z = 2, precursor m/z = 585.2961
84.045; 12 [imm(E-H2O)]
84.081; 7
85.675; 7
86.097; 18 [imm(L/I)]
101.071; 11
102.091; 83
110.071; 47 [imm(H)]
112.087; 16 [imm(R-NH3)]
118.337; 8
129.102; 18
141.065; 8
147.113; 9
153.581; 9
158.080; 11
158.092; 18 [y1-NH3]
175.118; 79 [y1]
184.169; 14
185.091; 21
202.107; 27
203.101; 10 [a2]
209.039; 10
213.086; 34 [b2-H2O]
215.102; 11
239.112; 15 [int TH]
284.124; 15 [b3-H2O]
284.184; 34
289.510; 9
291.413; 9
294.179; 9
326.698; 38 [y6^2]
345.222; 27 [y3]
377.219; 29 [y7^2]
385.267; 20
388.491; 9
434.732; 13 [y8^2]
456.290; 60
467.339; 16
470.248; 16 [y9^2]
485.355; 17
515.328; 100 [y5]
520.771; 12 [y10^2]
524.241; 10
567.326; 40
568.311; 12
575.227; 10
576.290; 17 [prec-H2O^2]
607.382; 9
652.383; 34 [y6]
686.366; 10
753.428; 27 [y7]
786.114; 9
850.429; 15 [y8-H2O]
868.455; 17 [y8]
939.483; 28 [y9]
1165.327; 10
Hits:
- ETADTHGIAVR	very strong
Mods: none | Precursor error: -5.1 ppm | Bond coverage: 8 of 10 | Organism: Nitrospira moscoviensis | Observed mass: 1168.578 Da | Order not shown by the fragments: G7-I8, A9-V10

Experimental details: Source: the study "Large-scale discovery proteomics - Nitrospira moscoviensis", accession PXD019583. Sample origin: Nitrospira moscoviensis. Experimental condition: run type: fraction series; strain: M-1; genome: NZ_CP011801.1; material: cells; medium: NOB mineral salts medium with nitrite; setting: membrane bioreactor, steady state; extract: soluble protein fraction, high pH reversed-phase fractionated; fraction: high pH fraction 2. The digestion used trypsin. The mass spectrometer was Q Exactive.